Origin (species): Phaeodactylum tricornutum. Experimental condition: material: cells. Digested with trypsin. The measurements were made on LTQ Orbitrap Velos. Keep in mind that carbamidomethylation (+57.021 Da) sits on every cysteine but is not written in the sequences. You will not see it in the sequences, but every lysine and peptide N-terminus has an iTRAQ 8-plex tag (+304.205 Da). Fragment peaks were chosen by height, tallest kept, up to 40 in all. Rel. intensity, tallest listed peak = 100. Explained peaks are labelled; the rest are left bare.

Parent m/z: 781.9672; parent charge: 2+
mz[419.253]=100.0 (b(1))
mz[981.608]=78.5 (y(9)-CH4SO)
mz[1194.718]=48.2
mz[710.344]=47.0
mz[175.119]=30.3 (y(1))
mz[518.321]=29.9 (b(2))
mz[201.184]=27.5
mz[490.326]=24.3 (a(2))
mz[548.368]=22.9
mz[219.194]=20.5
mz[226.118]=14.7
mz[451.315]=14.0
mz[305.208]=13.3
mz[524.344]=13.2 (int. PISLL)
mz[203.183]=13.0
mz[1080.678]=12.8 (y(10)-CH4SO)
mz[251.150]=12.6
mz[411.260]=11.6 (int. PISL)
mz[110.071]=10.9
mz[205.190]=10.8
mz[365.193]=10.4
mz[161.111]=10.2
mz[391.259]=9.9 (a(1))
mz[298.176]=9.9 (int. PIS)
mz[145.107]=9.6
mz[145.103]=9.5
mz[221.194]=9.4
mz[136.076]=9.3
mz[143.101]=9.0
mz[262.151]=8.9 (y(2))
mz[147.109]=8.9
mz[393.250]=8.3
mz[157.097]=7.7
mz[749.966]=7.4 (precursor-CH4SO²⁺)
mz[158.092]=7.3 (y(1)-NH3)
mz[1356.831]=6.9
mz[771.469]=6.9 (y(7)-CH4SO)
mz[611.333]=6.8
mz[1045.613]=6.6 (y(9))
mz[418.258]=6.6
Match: NVPISLLIM(+15.99)SR
Certainty: 90%
Other candidates: none close
Modifications: oxidation on M9
Mass error: +1.9 ppm
Intensity explained: 49%
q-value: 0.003
From protein: Letm1 RBD domain-containing protein (PHATRDRAFT_3241, B7FNY0)
Position in protein: 246-256
Species: Phaeodactylum tricornutum
Measured neutral mass: 1561.920 Da
Order not shown by the fragments: P3-M9